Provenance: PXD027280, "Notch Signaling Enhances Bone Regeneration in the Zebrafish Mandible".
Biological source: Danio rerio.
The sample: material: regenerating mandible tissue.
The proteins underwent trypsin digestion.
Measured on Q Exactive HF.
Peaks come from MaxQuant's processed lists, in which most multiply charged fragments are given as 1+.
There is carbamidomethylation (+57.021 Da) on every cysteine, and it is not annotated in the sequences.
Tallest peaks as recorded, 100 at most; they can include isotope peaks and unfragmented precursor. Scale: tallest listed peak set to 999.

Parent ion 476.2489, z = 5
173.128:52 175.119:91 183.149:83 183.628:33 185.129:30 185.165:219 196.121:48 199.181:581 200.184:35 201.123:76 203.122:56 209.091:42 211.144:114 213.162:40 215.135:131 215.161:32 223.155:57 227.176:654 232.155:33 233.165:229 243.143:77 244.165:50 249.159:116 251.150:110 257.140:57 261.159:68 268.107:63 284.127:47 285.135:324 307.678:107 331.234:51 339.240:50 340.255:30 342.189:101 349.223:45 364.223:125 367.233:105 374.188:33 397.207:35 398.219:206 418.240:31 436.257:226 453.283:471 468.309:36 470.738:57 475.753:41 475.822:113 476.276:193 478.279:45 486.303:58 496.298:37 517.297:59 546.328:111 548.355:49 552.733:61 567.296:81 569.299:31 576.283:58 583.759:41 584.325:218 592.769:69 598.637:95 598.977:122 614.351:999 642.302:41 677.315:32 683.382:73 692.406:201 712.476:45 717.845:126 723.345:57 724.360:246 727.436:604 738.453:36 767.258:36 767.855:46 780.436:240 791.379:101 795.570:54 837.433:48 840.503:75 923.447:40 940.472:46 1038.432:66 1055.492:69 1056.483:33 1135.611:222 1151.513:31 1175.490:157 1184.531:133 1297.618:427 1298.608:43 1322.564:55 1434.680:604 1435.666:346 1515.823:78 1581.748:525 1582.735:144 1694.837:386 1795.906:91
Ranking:
1) NKPLMVIFHLEDCPHSQALK, very high
Mods: only the fixed ones | Formula: C106H169N29O29S2 | Error: -0.1 ppm | Explained intensity: 36% | Source protein: Anterior gradient protein 2 homolog (agr2, Q5RZ65) | Protein positions: 64-83 | Order taken from the database: N1-K2, P3-L4, S16-Q17, A18-K20
Ion assignments: 243.143 is b2 | 331.234 is y3 | 339.240 is int KPL | 342.189 is y6++ | 398.219 is int IFH | 436.257 is b4-NH3 | 453.283 is b4 | 470.738 is y8++ | 546.328 is y5 | 567.296 is b5-NH3 | 583.759 is y10-H2O++ | 584.325 is b5 | 592.769 is y10++ | 598.637 is y15+++ | 598.977 is y15+++ isotope | 683.382 is b6 | 717.845 is y12++ | 780.436 is y7 | 791.379 is y13++ | 923.447 is y8-NH3 | 940.472 is y8 | 1055.492 is y9 | 1184.531 is y10 | 1297.618 is y11 | 1434.680 is y12 | 1581.748 is y13 | 1694.837 is b14